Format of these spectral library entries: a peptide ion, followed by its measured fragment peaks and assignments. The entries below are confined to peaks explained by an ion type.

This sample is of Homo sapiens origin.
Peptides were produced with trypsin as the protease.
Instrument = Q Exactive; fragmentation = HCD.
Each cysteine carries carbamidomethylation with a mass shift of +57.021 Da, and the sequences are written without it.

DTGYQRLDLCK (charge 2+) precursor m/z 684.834
129.102 38 y1-H2O
130.086 17 y1-NH3
133.043 20 immonium C(cam)
136.075 11 immonium Y
147.113 36 y1
189.087 17 a2
217.082 11 b2
256.093 10 b3-H2O
274.101 4 b3
274.122 5 int(LC)
289.133 8 y2-H2O
290.116 4 y2-NH3
307.143 53 y2
409.172 4 a4
420.228 41 y3
437.163 3 b4
475.221 5 b8(2+)
531.766 4 b9(2+)
535.256 8 y4
548.280 5 y8(2+)
576.795 28 y9(2+)
627.318 100 y10(2+)
648.340 4 y5
675.828 18 parent-H2O(2+)
676.321 22 parent-NH3(2+)
804.438 7 y6
834.406 14 b7
932.507 13 y7
949.437 82 b8
1062.521 55 b9
1095.563 6 y8
1135.561 4 y9-NH3
1152.585 15 y9
1194.554 6 a10
1222.553 31 b10
Reliability: 99%

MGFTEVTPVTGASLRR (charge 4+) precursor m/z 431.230
120.081 13 immonium F
169.133 30 int(PV-CO)
173.128 3 int(VT-CO)
175.119 11 y1
177.102 3 int(GF-CO)
189.069 2 b2
197.129 6 int(PV)
201.123 16 int(VT)
203.103 3 int(TE-CO)
205.099 4 int(GF)
229.119 2 int(EV)
231.096 9 int(TE)
312.155 4 int(TEV-H2O)
319.526 21 y9(3+)
330.165 6 int(TEV)
330.202 3 y6(2+)
336.138 2 b3
353.208 3 y10(3+)
380.724 26 y7(2+)
419.173 3 b4-H2O
437.184 2 b4
469.777 2 y9-H2O(2+)
470.274 4 y9-NH3(2+)
478.785 100 y9(2+)
529.308 14 y10(2+)
548.219 6 b5-H2O
566.228 8 b5
569.837 2 y11-H2O(2+)
578.842 2 y11(2+)
637.301 2 a6
642.367 3 y6-NH3
643.370 3 y12(2+)
647.281 4 b6-H2O
665.295 5 b6
684.880 3 y13-H2O(2+)
743.416 6 y7-NH3
760.440 6 y7
Reliability: 99%

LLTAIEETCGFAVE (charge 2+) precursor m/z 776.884
120.081 100 immonium F
130.050 10 y1-H2O
143.118 16 int(AV-CO)
148.060 59 y1
157.133 15 int(AI-CO)
171.113 19 int(AV)
177.102 11 int(GF-CO)
185.128 29 int(AI)
199.180 19 a2
205.097 7 int(GF)
227.175 22 b2
247.129 66 y2
286.176 6 int(LTA)
310.212 7 b3-H2O
318.164 6 y3
328.223 10 b3
381.249 19 b4-H2O
399.262 23 b4
436.166 6 int(CGFA)
484.350 8 a5
512.345 18 b5
641.386 10 b6
770.429 12 b7
853.471 7 b8-H2O
871.477 10 b8
1013.489 6 b9-H2O
1031.511 7 b9
1070.518 17 b10-H2O
1088.531 49 b10
1207.604 7 a11
1217.586 10 b11-H2O
1235.599 20 b11
1288.629 13 b12-H2O
1306.636 19 b12
Reliability: 99%

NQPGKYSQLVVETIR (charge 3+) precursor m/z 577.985
136.076 4 immonium Y
155.081 2 int(PG)
175.119 8 y1
186.123 6 y3-H2O(2+)
215.114 4 a2
225.098 2 b2-H2O
226.082 27 b2-NH3
243.108 33 b2
283.176 13 int(PGK)
309.184 2 y5(2+)
389.250 10 y3
446.240 12 int(PGKY)
508.760 2 b9(2+)
518.294 23 y4
533.273 4 int(PGKYS)
617.361 57 y5
661.329 10 int(PGKYSQ)
668.385 8 y11(2+)
696.895 8 y12(2+)
716.429 35 y6
736.414 6 y13-H2O(2+)
736.912 8 y13-NH3(2+)
745.420 100 y13(2+)
829.513 18 y7
886.405 2 b8-NH3
903.428 4 b8
957.573 7 y8
1016.517 3 b9
1044.604 20 y9
1207.669 18 y10
Reliability: 99%